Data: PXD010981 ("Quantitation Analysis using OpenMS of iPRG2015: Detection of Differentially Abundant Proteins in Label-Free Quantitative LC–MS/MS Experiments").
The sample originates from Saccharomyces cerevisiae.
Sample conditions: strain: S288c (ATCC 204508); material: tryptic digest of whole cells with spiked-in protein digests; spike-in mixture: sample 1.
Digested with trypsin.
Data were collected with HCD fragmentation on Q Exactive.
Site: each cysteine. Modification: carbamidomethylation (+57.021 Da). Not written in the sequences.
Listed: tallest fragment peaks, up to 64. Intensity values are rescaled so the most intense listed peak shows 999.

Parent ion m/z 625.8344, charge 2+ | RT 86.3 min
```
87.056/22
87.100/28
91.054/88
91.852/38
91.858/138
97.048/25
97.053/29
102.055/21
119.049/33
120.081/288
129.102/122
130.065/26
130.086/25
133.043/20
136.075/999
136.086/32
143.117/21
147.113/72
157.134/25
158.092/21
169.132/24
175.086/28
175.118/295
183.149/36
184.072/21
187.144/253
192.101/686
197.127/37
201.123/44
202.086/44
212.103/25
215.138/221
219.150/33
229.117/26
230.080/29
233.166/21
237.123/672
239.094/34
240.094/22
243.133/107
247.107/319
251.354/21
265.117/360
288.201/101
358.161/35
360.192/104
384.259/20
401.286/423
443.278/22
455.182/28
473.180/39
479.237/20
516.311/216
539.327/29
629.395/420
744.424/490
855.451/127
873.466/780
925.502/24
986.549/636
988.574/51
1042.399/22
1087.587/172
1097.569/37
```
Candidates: {"YTIEDIDILR": 0.99}
Modified residues: none; Elemental formula: C56H91N13O19; Share of listed intensity explained: 75%; Precursor neutral mass: 1249.654 Da
Peak assignments: 136.075 immonium Y | 873.466 y7 | 237.123 a2 | 986.549 y8 | 744.424 y6 | 401.286 y3 | 629.395 y5 | 265.117 b2 | 247.107 b2-H2O | 175.118 y1 | 187.144 int TI-CO | 215.138 int TI | 516.311 y4 | 1087.587 y9 | 855.451 y7-H2O | 243.133 int IE | 360.192 b3-H2O | 288.201 y2 | 201.123 int DI-CO | 197.127 int TI-H2O | 358.161 int IED | 229.117 int DI | 102.055 immonium E | 158.092 y1-NH3 | 384.259 y3-NH3